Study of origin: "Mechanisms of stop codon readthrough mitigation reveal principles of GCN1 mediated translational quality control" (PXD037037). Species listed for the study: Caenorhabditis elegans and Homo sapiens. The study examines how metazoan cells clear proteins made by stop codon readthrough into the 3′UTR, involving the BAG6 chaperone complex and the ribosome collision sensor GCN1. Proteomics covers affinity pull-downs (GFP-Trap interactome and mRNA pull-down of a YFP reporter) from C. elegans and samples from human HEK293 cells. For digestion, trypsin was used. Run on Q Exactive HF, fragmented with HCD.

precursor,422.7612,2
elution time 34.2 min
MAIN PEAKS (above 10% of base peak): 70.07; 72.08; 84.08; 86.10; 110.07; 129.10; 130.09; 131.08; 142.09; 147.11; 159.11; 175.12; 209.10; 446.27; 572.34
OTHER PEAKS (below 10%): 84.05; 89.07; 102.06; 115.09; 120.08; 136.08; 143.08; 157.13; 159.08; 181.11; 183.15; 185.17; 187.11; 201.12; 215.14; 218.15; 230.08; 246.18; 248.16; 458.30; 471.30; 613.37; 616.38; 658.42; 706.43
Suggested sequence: K(cm)ALVEVK (low)
Precursor neutral mass: 843.508 Da
Assigned peaks: 72.08 [Imm-V], 84.05 [Imm-E-H2O], 84.08 [Imm-K-NH3], 86.10 [Imm-L/I], 102.06 [Imm-E], 129.10 [y1-H2O], 130.09 [y1-NH3], 147.11 [y1], 159.11 [a1], 246.18 [y2], 658.42 [y6]